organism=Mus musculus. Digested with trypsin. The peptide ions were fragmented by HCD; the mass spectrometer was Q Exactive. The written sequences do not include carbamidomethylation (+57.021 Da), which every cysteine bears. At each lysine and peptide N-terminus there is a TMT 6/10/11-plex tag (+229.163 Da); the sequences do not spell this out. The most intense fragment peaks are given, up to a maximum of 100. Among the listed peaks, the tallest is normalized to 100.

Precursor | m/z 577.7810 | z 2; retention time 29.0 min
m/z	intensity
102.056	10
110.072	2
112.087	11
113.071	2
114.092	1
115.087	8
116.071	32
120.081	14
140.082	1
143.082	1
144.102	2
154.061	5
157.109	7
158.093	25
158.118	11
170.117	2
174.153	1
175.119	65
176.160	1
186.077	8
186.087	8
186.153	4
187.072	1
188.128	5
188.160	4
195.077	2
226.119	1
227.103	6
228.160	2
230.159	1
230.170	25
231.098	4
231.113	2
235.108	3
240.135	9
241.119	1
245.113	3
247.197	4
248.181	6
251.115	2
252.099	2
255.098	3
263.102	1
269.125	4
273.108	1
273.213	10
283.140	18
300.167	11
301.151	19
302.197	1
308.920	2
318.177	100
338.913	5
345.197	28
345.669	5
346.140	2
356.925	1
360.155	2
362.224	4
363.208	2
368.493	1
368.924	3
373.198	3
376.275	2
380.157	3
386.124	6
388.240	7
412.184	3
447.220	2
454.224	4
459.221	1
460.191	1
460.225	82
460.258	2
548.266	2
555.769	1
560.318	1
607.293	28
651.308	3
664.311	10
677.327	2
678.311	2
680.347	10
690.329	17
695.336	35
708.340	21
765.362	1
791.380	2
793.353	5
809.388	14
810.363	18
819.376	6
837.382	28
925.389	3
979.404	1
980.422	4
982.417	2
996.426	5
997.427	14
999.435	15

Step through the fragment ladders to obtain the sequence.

For the precursor at m/z 577.7810 in charge state 2+, the neutral mass is 1153.547 Da.

From the C-terminus, the y series, with water plus one proton (19.018) as its origin:
y1 175.119: +156.101 = R
y2 318.177: +143.058 = E(+14.02)
y3 447.220: +129.043 = E
y4 548.266: +101.046 = T
y5 695.336: +147.070 = F
y6 810.363: +115.027 = D
Gap between the last y ion and the whole peptide (MH+): 344.19 = D with the terminal +229.16

Series: b; read from: N-terminus; start: a proton (1.007):
b1 345.197: +344.190 = D with the terminal +229.16
b2 460.225: +115.028 = D
b3 607.293: +147.068 = F
b4 708.340: +101.047 = T
b5 837.382: +129.042 = E
Last b -> MH+ - H2O (whole peptide): 299.16 = a mass that would fit L/I + W

Result: DDFTEE(me)R, 1153.545 Da (calculated).

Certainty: 0.90
Peak identities:
| m/z | ion |
|---|---|
| 175.119 | y1 |
| 318.177 | y2 |
| 447.220 | y3 |
| 548.266 | y4 |
| 695.336 | y5 |
| 810.363 | y6 |
| 345.197 | b1 |
| 460.225 | b2 |
| 607.293 | b3 |
| 708.340 | b4 |
| 837.382 | b5 |
| 157.109 | y1-18 |
| 158.093 | y1-17 |
| 300.167 | y2-18 |
| 301.151 | y2-17 |
| 677.327 | y5-18 |
| 678.311 | y5-17 |
| 690.329 | b4-18 |
| 819.376 | b5-18 |
| 680.347 | a4 |
| 809.388 | a5 |
| 231.098 | int. TE |
| 235.108 | int. DF-28 |
| 245.113 | int. EE(me)-28 |
| 255.098 | int. EE(me)-18 |
| 263.102 | int. DF |
| 273.108 | int. EE(me) |
| 102.056 | imm E |
| 112.087 | imm R-17 |
| 120.081 | imm F |
| 230.170 | tag ion |